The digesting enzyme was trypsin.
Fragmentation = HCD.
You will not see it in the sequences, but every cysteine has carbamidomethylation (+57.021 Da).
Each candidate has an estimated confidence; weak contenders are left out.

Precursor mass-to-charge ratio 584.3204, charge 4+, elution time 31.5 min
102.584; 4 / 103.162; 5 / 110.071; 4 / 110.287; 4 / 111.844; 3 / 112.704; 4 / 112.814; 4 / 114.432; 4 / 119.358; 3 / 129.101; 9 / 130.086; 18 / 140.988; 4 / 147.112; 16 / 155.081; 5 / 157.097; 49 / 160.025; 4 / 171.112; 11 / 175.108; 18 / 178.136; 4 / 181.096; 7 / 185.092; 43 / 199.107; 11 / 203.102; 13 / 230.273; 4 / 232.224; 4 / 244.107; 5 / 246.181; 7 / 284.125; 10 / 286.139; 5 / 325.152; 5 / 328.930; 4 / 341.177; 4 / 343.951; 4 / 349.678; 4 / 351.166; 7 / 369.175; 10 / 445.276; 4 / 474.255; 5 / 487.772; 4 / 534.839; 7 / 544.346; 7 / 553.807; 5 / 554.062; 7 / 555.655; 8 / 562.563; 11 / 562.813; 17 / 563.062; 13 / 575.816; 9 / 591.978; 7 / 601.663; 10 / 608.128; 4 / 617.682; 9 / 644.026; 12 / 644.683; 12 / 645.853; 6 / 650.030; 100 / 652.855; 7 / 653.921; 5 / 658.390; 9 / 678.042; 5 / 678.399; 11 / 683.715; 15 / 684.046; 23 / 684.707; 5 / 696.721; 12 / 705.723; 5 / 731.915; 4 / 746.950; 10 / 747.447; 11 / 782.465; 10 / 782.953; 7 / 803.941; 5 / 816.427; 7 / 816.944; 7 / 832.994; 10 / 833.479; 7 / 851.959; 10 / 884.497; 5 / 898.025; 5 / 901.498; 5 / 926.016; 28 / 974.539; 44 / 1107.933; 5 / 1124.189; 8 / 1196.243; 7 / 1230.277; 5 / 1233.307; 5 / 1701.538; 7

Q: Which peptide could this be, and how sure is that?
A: SPTTPGETAHVRVPFVNVQAVK [99%]

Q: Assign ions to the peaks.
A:
110.07,Imm-H
129.10,y(1)-H2O
130.09,y(1)-NH3
147.11,y(1)
155.08,internal PG
157.10,a(2)
171.11,internal AV
175.11,internal TT-CO
181.10,internal PT-H2O
185.09,b(2)
199.11,internal PT
203.10,internal TT
246.18,y(2)
284.13,internal PGE
286.14,b(3)
369.18,b(4)-H2O
445.28,y(4)
544.35,y(5)
555.66,y(15)^3
562.56,y(21)^4
562.81,y(21)^4+i
563.06,y(21)^4+2i
617.68,y(17)^3
650.03,y(18)^3
658.39,y(6)
678.40,y(12)^2
683.72,y(19)^3
684.05,y(19)^3+i
746.95,y(13)^2
747.45,y(13)^2+i
782.47,y(14)^2
832.99,y(15)^2
926.02,y(17)^2
974.54,y(18)^2